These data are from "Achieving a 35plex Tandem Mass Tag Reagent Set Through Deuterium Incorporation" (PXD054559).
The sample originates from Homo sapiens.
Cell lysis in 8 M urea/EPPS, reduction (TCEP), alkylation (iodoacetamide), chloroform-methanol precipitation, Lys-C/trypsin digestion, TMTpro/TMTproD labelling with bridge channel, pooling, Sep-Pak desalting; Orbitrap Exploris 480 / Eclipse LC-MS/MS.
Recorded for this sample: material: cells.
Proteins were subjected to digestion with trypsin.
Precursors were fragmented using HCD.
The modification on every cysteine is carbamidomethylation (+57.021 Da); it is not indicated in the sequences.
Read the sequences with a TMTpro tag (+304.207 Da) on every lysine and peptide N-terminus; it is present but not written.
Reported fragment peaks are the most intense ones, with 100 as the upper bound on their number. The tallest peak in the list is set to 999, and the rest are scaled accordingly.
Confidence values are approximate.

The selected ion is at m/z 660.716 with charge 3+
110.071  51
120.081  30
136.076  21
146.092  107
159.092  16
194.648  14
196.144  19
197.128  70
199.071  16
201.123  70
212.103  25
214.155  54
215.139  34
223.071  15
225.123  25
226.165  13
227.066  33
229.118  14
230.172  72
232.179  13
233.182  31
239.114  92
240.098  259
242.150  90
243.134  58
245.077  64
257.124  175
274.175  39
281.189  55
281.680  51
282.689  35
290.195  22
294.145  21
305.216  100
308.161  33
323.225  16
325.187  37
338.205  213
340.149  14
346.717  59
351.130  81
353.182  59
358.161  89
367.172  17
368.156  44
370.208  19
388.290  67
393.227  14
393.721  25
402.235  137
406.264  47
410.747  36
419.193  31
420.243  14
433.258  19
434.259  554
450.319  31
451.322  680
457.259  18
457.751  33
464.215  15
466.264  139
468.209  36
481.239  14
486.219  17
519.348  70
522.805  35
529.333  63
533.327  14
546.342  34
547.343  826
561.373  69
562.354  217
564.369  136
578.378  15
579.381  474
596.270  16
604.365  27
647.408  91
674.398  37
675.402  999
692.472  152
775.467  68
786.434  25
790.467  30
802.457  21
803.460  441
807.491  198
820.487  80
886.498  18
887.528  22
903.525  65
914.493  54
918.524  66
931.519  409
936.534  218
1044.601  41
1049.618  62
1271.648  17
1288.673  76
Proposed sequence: ELQQQIEDLQK
Estimated probability: 99%
Modifications: only the fixed ones; Chemical formula: C74[13C]14H148N18[15N]4O28; Monoisotopic mass: 1979.1185 Da; Explained intensity: 71%; Backbone bonds with an ion: 10 of 10; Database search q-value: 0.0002; Protein match: Protein Hook homolog 1 (HOOK1, Q9UJC3); Protein positions: 519-529; Protein's organism: Homo sapiens; Measured neutral mass: 1979.126 Da; Stretches of unproven order: none
Peaks accounted for: 201.123 internal-DL-CO | 214.155 internal-LQ-CO | 215.139 internal-IE-CO | 225.123 internal-IE-H2O | 226.165 y_1(2+) | 227.066 internal-ED-H2O | 229.118 internal-DL | 242.150 internal-LQ | 243.134 internal-IE | 245.077 internal-ED | 257.124 internal-QQ | 281.680 y_2-NH3(2+) | 290.195 y_2(2+) | 305.216 intact tag | 340.149 internal-IED-H2O | 358.161 internal-IED | 370.208 internal-LQQ | 406.264 a_1 | 434.259 b_1 | 451.322 y_1 | 486.219 internal-QIED | 519.348 a_2 | 529.333 b_2-H2O | 547.343 b_2 | 561.373 y_2-H2O | 562.354 y_2-NH3 | 579.381 y_2 | 647.408 a_3 | 675.402 b_3 | 775.467 a_4 | 786.434 b_4-NH3 | 790.467 y_4-NH3 | 803.460 b_4 | 807.491 y_4 | 903.525 a_5 | 914.493 b_5-NH3 | 918.524 y_5-H2O | 931.519 b_5 | 936.534 y_5 | 1044.601 b_6 | 1049.618 y_6 | 1271.648 b_8-NH3 | 1288.673 b_8